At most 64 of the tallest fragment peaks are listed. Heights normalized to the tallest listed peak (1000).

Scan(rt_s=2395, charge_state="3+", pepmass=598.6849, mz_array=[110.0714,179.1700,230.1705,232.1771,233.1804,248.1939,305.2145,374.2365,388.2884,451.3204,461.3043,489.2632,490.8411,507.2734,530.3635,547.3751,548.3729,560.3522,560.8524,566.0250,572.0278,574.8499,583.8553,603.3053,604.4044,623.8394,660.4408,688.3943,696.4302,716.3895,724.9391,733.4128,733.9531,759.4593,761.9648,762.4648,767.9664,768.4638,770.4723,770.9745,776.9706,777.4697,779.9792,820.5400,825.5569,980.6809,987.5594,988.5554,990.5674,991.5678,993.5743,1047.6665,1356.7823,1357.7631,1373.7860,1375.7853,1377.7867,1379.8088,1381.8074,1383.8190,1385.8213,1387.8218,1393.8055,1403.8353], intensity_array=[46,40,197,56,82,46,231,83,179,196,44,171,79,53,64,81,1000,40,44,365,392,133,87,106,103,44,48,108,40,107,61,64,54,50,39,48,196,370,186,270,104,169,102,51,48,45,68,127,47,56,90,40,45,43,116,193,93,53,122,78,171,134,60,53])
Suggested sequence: (tmtpro)-S(ph)DNIK(tmtpro)PK(tmtpro)
ID confidence: confident, 99%
Alternative assignments: none close
Mods: a TMTpro tag on the N-terminus, phosphorylation on S1, a TMTpro tag on K5 and a TMTpro tag on K7; Formula: C58[13C]21H136N13[15N]6O24P; Theoretical neutral mass: 1793.0270 Da; Error: +3.3 ppm; Matched intensity: 35%; Bond coverage: 4 of 6; Protein's organism: Homo sapiens; Stretches of unproven order: S1-D2, N3-I4
Fragment annotation: 305.2145 tag ion | 451.3204 y1 | 489.2632 b2-98 | 490.8411 y3^2 | 530.3635 y2-18 | 548.3729 y2 | 566.0250 p-98^3 | 574.8499 b5-98^2 | 603.3053 b3-98 | 604.4044 y5^2 | 623.8394 b5^2 | 660.4408 internal NIK(tmtpro) | 716.3895 b4-98 | 980.6809 y3

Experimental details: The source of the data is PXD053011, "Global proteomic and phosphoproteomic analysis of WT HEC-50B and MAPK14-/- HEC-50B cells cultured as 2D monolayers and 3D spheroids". The sample comes from Homo sapiens. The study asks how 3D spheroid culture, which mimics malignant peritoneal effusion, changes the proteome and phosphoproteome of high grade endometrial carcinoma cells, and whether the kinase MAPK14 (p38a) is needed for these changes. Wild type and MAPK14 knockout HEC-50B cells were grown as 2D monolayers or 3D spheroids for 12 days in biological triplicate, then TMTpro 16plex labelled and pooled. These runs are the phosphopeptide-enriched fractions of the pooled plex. Sample conditions: strain: HEC-50B; material: cells; time: 12 days culture; extract: phosphopeptides (Fe-NTA enrichment); mixed conditions: wild type and MAPK14 knockout, 2D monolayer and 3D spheroid; fraction: 3. Proteins were cut into peptides with trypsin. These are HCD spectra acquired on Orbitrap Exploris 480.